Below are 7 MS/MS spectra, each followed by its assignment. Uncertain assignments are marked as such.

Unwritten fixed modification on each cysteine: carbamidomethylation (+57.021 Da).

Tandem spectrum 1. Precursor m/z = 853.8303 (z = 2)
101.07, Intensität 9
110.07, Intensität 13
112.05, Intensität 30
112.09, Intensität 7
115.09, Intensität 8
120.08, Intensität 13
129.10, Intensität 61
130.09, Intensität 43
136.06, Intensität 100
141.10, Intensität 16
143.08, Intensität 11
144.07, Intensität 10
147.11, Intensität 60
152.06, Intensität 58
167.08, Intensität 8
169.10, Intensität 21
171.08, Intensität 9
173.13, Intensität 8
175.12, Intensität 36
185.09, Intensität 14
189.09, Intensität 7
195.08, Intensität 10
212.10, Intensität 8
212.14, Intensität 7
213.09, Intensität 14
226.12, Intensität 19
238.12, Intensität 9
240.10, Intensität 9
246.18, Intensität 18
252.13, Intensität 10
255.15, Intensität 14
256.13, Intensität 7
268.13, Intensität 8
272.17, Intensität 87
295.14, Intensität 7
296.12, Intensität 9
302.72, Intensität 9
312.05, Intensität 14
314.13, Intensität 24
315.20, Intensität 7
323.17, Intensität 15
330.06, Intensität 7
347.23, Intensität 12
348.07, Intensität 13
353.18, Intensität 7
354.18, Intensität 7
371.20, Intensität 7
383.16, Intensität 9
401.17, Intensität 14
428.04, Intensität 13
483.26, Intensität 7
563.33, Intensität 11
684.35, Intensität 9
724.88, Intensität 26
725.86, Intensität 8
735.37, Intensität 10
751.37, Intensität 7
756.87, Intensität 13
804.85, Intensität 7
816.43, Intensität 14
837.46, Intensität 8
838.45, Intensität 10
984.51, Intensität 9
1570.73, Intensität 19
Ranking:
1. TSTST(ph)TTNGDS(ph)FTVK (prob. 0.25)
2. TSTS(ph)TTTNGDS(ph)FTVK (prob. 0.20)
3. TSTSTT(ph)TNGDS(ph)FTVK (prob. 0.15)
4. TST(ph)STTTNGDS(ph)FTVK (prob. 0.10)
The peaks do not settle the modification site.
Identified fragments under the best match: 120.08 [immonium F]; 129.10 [y1-H2O]; 130.09 [y1-NH3]; 147.11 [y1]; 171.08 [b2-H2O]; 189.09 [b2]; 246.18 [y2]; 347.23 [y3]; 563.33 [y5-H3PO4]; 735.37 [y7-H3PO4]; 804.85 [p-H3PO4²⁺]

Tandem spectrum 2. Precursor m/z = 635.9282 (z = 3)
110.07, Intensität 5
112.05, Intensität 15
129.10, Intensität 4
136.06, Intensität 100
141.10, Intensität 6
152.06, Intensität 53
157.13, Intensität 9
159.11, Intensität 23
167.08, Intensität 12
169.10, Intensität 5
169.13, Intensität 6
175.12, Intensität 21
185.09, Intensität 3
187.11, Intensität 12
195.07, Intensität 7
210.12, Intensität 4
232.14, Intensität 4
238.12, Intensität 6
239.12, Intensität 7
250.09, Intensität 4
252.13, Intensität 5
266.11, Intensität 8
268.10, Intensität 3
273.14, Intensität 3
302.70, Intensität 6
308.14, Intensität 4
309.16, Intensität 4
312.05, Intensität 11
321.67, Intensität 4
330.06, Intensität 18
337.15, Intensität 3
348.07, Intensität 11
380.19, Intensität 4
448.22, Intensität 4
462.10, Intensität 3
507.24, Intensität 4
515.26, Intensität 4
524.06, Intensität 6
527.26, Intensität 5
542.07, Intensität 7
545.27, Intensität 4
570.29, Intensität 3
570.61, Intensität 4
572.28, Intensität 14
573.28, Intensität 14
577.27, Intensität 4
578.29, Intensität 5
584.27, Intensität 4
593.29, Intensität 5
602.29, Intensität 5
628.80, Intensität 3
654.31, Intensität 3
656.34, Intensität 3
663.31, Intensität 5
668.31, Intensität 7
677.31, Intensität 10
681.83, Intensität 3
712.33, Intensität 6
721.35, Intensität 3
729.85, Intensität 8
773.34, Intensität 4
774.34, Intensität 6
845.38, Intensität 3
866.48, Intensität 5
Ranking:
1. S(ph)VT(ph)PSAPSSVTNGDRDR (prob. 0.45)
2. SVT(ph)PSAPS(ph)SVTNGDRDR (prob. 0.10)
3. SVT(ph)PSAPSS(ph)VTNGDRDR (prob. 0.05)
4. SVT(ph)PS(ph)APSSVTNGDRDR (prob. 0.05)
The peaks do not settle the modification site.
Identified fragments under the best match: 169.10 [b2-H3PO4]; 175.12 [y1]; 593.29 [y11-H2O²⁺]; 602.29 [y11²⁺]; 628.80 [y12-H2O²⁺]; 721.35 [y14-NH3²⁺]; 729.85 [y14²⁺]

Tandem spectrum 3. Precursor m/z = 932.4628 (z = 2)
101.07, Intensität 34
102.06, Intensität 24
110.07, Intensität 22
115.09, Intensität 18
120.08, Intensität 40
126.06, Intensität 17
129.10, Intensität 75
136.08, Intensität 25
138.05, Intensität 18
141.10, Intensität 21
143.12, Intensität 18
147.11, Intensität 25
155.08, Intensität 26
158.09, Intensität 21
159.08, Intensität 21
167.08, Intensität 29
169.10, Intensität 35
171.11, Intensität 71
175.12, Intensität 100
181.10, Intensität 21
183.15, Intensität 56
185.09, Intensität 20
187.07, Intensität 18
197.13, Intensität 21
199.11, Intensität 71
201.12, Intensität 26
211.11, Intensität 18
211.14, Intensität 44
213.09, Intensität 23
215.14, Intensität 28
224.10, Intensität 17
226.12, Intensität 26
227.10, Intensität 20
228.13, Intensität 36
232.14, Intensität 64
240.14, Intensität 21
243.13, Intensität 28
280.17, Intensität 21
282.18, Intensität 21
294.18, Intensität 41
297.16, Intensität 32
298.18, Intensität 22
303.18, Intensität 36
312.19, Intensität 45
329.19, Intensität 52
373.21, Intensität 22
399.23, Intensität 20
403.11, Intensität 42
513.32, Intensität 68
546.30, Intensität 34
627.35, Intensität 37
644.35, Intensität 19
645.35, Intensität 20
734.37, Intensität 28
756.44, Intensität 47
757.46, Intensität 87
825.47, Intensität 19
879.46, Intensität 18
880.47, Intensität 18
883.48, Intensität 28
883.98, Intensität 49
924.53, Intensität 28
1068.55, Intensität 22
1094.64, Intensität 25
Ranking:
1. TPLSSADGLVS(ph)PISLNGR (prob. 0.99)
Identified fragments: 158.09 [y1-NH3]; 171.11 [a2]; 175.12 [y1]; 181.10 [b2-H2O]; 199.11 [b2]; 232.14 [y2]; 280.17 [int. PLS-H2O]; 294.18 [b3-H2O]; 298.18 [int. PLS]; 312.19 [b3]; 399.23 [b4]; 546.30 [y5]; 756.44 [y7]; 825.47 [y8-H3PO4]; 883.48 [p-H3PO4²⁺]; 883.98 [p-H3PO4²⁺ iso1]; 924.53 [y9-H3PO4]; 1094.64 [y11-H3PO4]

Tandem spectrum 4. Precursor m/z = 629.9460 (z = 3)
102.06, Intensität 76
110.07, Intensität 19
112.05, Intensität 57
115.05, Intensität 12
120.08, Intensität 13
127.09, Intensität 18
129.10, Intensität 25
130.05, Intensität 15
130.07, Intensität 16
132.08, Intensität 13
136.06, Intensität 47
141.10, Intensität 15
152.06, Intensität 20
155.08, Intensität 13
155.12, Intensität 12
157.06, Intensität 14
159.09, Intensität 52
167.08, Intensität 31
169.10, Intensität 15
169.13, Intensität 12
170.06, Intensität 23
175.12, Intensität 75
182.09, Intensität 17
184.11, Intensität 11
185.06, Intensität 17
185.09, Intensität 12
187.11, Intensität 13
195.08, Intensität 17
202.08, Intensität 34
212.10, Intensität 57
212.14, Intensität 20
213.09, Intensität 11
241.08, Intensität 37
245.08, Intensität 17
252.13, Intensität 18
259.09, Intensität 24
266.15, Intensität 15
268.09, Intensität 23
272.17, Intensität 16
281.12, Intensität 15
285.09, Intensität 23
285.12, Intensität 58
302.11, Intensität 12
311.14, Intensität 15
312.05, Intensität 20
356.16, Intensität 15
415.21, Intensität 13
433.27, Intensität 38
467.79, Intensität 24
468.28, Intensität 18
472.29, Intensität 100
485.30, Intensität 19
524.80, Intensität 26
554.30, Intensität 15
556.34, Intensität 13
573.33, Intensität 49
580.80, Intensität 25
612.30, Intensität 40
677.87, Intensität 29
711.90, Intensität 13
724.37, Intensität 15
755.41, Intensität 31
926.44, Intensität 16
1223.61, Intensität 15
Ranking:
1. SNT(ph)APNPSLSDHDPLSR (prob. 0.98)
Identified fragments: 110.07 [immonium H]; 175.12 [y1]; 185.06 [b2-NH3]; 202.08 [b2]; 285.12 [b3-H3PO4]; 356.16 [b4-H3PO4]; 472.29 [y4]; 612.30 [y11²⁺]; 724.37 [y6]; 926.44 [y8]; 1223.61 [y11]

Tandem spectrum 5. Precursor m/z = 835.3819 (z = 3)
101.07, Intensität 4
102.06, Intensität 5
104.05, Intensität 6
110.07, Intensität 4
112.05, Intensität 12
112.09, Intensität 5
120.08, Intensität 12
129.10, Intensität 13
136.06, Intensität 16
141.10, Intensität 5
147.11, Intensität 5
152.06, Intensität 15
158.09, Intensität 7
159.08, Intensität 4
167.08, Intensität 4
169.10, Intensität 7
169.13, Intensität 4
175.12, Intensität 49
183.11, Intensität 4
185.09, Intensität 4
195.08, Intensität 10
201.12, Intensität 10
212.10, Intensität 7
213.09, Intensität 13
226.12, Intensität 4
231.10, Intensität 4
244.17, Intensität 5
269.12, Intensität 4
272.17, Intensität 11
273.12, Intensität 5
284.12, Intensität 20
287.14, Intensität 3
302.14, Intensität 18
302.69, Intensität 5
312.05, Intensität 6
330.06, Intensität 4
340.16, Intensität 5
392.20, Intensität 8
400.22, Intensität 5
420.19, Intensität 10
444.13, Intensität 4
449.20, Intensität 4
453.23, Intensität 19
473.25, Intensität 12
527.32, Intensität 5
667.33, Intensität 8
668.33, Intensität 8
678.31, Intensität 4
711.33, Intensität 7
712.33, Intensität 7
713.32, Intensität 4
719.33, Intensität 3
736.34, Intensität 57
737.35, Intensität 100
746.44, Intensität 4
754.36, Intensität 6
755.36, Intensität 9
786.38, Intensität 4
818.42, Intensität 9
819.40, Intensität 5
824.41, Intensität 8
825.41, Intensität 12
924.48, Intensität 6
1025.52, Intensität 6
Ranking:
1. (ac)-STAFQTTPNQSISVS(ph)ATTSPSNR (prob. 0.25)
2. (ac)-STAFQTTPNQSIS(ph)VSATTSPSNR (prob. 0.20)
3. (ac)-STAFQTTPNQSISVSATTS(ph)PSNR (prob. 0.15)
4. (ac)-STAFQTTPNQSISVSAT(ph)TSPSNR (prob. 0.10)
The peaks do not settle the modification site.
Identified fragments under the best match: 101.07 [immonium Q]; 102.06 [a1]; 112.09 [immonium R-NH3]; 120.08 [immonium F]; 158.09 [y1-NH3]; 175.12 [y1]; 213.09 [b2-H2O]; 231.10 [b2]; 284.12 [b3-H2O]; 302.14 [b3]; 340.16 [int. PNQ]; 449.20 [b4]; 473.25 [y4]; 678.31 [b6]

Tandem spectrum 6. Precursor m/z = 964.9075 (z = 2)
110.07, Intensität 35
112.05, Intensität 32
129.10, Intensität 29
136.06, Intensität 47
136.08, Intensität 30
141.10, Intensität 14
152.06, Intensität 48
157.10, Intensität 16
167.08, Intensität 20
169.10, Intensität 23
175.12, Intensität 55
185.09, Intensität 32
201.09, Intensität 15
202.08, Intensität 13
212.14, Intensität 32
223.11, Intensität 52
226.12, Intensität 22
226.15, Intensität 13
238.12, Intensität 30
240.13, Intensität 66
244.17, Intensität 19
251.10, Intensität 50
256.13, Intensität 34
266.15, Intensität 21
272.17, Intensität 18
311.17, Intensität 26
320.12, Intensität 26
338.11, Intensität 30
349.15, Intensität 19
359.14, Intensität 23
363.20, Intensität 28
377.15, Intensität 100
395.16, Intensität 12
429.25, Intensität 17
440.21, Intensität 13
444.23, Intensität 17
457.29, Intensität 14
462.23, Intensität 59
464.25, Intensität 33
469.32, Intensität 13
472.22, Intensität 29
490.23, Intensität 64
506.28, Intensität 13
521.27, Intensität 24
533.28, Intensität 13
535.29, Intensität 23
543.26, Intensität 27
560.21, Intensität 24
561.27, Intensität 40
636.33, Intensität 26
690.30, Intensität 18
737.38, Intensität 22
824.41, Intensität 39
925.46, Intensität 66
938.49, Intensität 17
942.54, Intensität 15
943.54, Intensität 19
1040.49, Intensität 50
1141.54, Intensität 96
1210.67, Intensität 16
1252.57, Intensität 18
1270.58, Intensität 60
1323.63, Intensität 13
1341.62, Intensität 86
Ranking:
1. SYS(ph)GLAETDTSTTATSTR (prob. 0.95)
Identified fragments: 136.08 [immonium Y]; 175.12 [y1]; 201.09 [int. AE]; 223.11 [a2]; 251.10 [b2]; 320.12 [b3-H3PO4]; 338.11 [int. S(ph)GL]; 363.20 [y3]; 377.15 [b4-H3PO4]; 464.25 [y4]; 490.23 [b5-H3PO4]; 535.29 [y5]; 561.27 [b6-H3PO4]; 636.33 [y6]; 690.30 [b7-H3PO4]; 737.38 [y7]; 824.41 [y8]; 925.46 [y9]; 1040.49 [y10]; 1141.54 [y11]; 1252.57 [y12-H2O]; 1270.58 [y12]; 1341.62 [y13]

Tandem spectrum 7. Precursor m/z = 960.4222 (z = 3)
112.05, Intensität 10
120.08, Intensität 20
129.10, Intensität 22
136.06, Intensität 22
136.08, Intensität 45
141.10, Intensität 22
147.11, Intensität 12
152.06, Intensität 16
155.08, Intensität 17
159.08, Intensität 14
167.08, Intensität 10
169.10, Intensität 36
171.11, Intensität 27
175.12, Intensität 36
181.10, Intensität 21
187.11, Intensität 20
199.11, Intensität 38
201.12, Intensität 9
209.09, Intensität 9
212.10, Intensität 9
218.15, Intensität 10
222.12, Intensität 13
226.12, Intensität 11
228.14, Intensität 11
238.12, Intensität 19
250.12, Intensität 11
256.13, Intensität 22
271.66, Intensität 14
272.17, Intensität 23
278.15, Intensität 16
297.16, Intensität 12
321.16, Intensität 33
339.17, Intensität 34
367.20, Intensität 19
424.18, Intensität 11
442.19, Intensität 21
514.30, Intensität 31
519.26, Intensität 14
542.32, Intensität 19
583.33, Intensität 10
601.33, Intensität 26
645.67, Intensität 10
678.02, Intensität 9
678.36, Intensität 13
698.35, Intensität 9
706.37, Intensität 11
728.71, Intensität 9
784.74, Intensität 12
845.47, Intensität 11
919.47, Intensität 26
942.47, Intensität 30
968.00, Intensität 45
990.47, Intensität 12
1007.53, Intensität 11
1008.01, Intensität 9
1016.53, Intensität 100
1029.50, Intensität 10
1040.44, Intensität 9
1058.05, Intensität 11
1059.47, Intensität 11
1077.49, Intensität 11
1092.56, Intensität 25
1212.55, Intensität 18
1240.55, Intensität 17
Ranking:
1. RTQTEATSDSYPGTADASPFDS(ph)PLER (prob. 0.85)
Identified fragments: 120.08 [immonium F]; 136.08 [immonium Y]; 175.12 [y1]; 238.12 [int. PGT-H2O]; 256.13 [int. PGT]; 442.19 [int. PGTAD]; 514.30 [y4]; 583.33 [y5-H3PO4]; 698.35 [y6-H3PO4]; 942.47 [y8-H3PO4]; 990.47 [b9]; 1029.50 [y9-H3PO4]; 1040.44 [y8]; 1059.47 [b10-H2O]; 1077.49 [b10]; 1212.55 [a11]; 1240.55 [b11]

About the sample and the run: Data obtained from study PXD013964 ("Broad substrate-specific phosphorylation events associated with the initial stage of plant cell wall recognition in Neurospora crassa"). Taxon: Neurospora crassa. The proteins underwent trypsin digestion. Instrument of acquisition: Q Exactive.